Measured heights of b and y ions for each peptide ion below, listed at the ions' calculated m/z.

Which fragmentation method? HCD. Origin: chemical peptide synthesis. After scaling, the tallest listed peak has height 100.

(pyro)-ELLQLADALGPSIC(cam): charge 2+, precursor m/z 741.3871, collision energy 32
179.048 100 y1
225.123 2 b2
292.133 31 y2
338.207 38 b3
379.165 2 y3
466.266 86 b4
476.217 36 y4
533.239 37 y5
579.350 64 b5
646.323 8 y6
650.387 28 b6
717.360 2 y7
765.414 20 b7
836.451 17 b8
903.424 1 y9
949.535 3 b9
1006.557 2 b10

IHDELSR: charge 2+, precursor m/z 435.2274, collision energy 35
175.119 33 y1
251.150 17 b2
262.151 4 y2
366.177 2 b3
375.235 9 y3
378.685 100 y6^2
495.220 3 b4
504.278 24 y4
619.305 78 y5
756.363 10 y6

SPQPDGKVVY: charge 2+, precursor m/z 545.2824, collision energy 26
182.081 33 y1
185.092 12 b2
281.150 18 y2
313.151 13 b3
389.211 2 y7^2
405.211 9 b8^2
453.240 8 y8^2
454.745 25 b9^2
501.766 19 y9^2
525.230 3 b5
565.334 5 y5
680.361 3 y6
710.347 6 b7
777.414 100 y7
809.415 26 b8
905.473 6 y8
908.484 22 b9

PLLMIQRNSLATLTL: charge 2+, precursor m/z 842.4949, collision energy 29
132.102 31 y1
211.144 69 b2
233.150 74 y2
324.228 50 b3
455.269 24 b4
527.297 100 b9^2
583.839 36 b10^2
619.358 66 b11^2
669.882 90 b12^2
776.948 19 b14^2
1116.637 21 y10
1166.671 47 b10
1237.708 67 b11
1338.756 41 b12
1360.762 28 y12
1451.840 31 b13
1473.846 21 y13

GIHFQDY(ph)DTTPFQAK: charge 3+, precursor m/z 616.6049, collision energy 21
147.113 5 y1
218.150 3 y2
295.668 41 y5^2
308.172 2 b3
346.192 11 y6^2
396.716 2 y7^2
471.181 3 b7^2
493.277 3 y4
528.695 13 b8^2
579.219 22 b9^2
583.299 4 b5
590.330 100 y5
629.742 7 b10^2
691.377 16 y6
698.326 4 b6
792.425 6 y7
907.452 4 y8
941.355 3 b7
1056.382 10 b8
1157.430 8 b9
1258.478 5 b10

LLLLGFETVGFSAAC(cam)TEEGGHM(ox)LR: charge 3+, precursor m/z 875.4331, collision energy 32
175.119 10 y1
227.175 100 b2
288.203 6 y2
340.259 44 b3
435.238 5 y3
453.344 2 b4
510.365 1 b5
523.240 1 y9^2
572.297 3 y4
603.255 5 y10^2
629.319 7 y5
638.774 4 y11^2
657.433 1 b6
674.293 4 y12^2
686.340 17 y6
717.809 9 y13^2
791.343 5 y14^2
815.383 9 y7
819.854 17 y15^2
869.388 7 y16^2
919.912 9 y17^2
944.425 7 y8
984.433 5 y18^2
1045.473 11 y9
1057.967 3 y19^2
1086.478 10 y20^2
1143.020 4 y21^2
1205.504 15 y10
1276.541 15 y11
1347.578 7 y12
1434.610 11 y13
1581.678 3 y14
1638.700 11 y15

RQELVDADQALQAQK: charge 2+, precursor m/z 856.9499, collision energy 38
147.113 21 y1
275.171 14 y2
285.167 5 b2
346.208 29 y3
406.717 9 b7^2
414.210 16 b3
464.230 18 b8^2
474.267 10 y4
527.294 21 b4
528.259 12 b9^2
563.778 23 b10^2
587.351 8 y5
620.320 1 b11^2
626.362 46 b5
658.388 3 y6
719.868 3 b13^2
741.389 100 b6
786.447 3 y7
812.426 28 b7
927.453 96 b8
972.511 3 y9
1055.512 31 b9
1087.538 2 y10
1126.549 58 b10
1239.633 32 b11
1367.691 17 b12
1438.729 7 b13

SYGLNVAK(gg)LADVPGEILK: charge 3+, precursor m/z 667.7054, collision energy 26
147.113 3 y1
251.103 18 b2
260.197 5 y2
308.124 17 b3
328.703 18 y6^2
373.281 3 y3
378.237 2 y7^2
421.208 4 b4
474.251 4 b8^2
530.793 3 b9^2
535.251 3 b5
559.345 3 y5
566.311 3 b10^2
623.825 14 b11^2
634.320 12 b6
648.880 11 y11^2
656.398 100 y6
673.359 7 b12^2
684.398 16 y12^2
705.357 6 b7
733.932 6 y13^2
755.466 15 y7
790.954 17 y14^2
847.496 6 y15^2
870.493 53 y8
876.007 62 y16^2
941.530 39 y9
947.495 11 b8
1054.614 16 y10
1060.579 5 b9
1246.643 5 b11
1296.752 3 y11
1345.711 2 b12
1367.789 3 y12

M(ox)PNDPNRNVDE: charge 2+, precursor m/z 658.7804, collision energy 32
148.060 8 y1
245.095 14 b2
263.087 24 y2
359.138 10 b3
474.165 11 b4
478.206 13 b8^2
585.263 22 y10^2
843.396 100 y7
958.422 27 y8
1072.465 22 y9
1169.518 12 y10

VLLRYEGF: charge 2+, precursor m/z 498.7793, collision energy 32
166.086 23 y1
213.160 13 b2
223.108 11 y2
482.345 5 b4
645.408 2 b5
671.315 13 y5
774.451 14 b6
784.399 100 y6
831.472 13 b7
897.483 39 y7

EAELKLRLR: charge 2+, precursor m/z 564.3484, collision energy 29
175.119 50 y1
330.130 25 b3
399.787 75 y6^2
499.827 100 y8^2